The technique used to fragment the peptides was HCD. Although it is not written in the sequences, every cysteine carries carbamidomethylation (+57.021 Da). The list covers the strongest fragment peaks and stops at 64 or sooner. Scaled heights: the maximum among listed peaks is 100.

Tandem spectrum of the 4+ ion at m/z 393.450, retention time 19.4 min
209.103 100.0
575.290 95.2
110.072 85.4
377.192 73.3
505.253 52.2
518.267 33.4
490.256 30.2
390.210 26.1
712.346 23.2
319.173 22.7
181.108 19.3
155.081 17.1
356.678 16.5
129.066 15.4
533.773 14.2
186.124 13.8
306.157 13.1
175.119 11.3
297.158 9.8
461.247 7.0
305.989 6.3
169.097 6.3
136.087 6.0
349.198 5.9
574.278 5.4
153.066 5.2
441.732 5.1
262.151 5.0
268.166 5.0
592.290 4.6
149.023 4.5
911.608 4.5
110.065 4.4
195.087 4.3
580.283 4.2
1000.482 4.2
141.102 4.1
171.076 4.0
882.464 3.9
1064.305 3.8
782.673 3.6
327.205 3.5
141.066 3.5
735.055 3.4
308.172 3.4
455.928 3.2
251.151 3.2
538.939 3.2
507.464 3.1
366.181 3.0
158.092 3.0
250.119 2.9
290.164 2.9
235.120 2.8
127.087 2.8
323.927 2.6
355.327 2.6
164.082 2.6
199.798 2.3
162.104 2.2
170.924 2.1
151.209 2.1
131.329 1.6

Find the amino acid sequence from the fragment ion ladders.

The precursor m/z of 393.450 at charge 4+ translates to a neutral mass of 1569.771 Da.

y ions: C-terminus first, starting mass water plus a proton (19.018):
y1 175.119: +156.101 = R
y2 262.151: +87.032 = S
y3 319.173: +57.022 = G
y4 390.210: +71.037 = A
y5 461.247: +71.037 = A
y6 518.267: +57.020 = G
y7 575.290: +57.023 = G
y8 712.346: +137.056 = H
Interval from the last y ion to the full peptide (MH+): 858.43 = a gap (residues unknown)

b-ion series, N-terminus onward, starting at 1.007 (a proton):
b2 209.103: +208.096 = a gap, perhaps A + H
b3 306.157: +97.054 = P
b4 377.192: +71.035 = A
b5 505.253: +128.061 = Q
b6 592.290: +87.037 = S

Joining the ladders at b 592.290 and y 712.346: 267.15 = a gap (residues unknown)

Putting the steps together: [gap 208.096]PAQS[gap 267.15]HGGAAGSR. This is not a full sequence.

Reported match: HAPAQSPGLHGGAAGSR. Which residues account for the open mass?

Gap 208.096 -> HA (208.096)
Gap 267.15 -> PGL (267.158)
Total: 1569.776 Da calculated, 1569.771 Da from the precursor.

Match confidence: very strong, 99%
Fragment assignments: 209.10 b2, 575.29 y7, 110.07 H immonium, 377.19 b4, 505.25 b5, 518.27 y6, 490.26 y11²⁺, 390.21 y4, 712.35 y8, 319.17 y3, 181.11 a2, 155.08 internal PG, 356.68 y8²⁺, 129.07 internal GA, 533.77 y12²⁺, 306.16 b3, 175.12 y1, 297.16 internal PAQ, 461.25 y5, 169.10 internal AP, 349.20 a4, 574.28 b6-H2O, 441.73 y10²⁺, 262.15 y2, 268.17 internal PGL, 592.29 b6, 195.09 internal HG, 141.10 internal AP-CO, 308.17 internal GLH, 251.15 internal LH, 158.09 y1-NH3, 127.09 internal PG-CO